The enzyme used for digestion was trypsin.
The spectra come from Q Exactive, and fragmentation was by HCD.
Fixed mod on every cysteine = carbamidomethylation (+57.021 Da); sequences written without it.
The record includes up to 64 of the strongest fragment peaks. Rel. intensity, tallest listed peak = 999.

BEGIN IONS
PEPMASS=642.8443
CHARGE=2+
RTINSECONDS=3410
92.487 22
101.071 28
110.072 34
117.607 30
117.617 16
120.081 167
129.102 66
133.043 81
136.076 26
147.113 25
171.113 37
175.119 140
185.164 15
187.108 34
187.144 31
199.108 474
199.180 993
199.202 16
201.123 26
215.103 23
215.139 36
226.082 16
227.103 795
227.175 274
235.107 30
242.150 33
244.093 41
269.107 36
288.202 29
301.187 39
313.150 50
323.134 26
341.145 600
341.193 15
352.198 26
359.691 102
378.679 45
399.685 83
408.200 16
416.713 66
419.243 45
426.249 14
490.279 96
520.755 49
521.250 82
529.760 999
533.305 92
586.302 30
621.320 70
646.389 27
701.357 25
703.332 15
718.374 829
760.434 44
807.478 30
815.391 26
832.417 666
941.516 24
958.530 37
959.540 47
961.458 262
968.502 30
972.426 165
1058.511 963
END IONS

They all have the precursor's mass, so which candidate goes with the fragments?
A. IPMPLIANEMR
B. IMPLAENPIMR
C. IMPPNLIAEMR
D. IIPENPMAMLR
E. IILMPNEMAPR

D (IIPENPMAMLR). Count the b and y ions that match: 2 for A, 3 for B, 2 for C, 14 for D and 5 for E.

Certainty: 99%
Fragment assignments: 175.119 = y1, 199.108 = int. PE-CO, 199.180 = a2, 226.082 = int. EN-H2O, 227.103 = int. PE, 227.175 = b2, 244.093 = int. EN, 288.202 = y2, 323.134 = int. PEN-H2O, 341.145 = int. PEN, 359.691 = y6^2, 408.200 = y7-NH3^2, 416.713 = y7^2, 419.243 = y3, 490.279 = y4, 520.755 = y9-H2O^2, 521.250 = y9-NH3^2, 529.760 = y9^2, 586.302 = y10^2, 621.320 = y5, 718.374 = y6, 815.391 = y7-NH3, 832.417 = y7, 961.458 = y8, 1058.511 = y9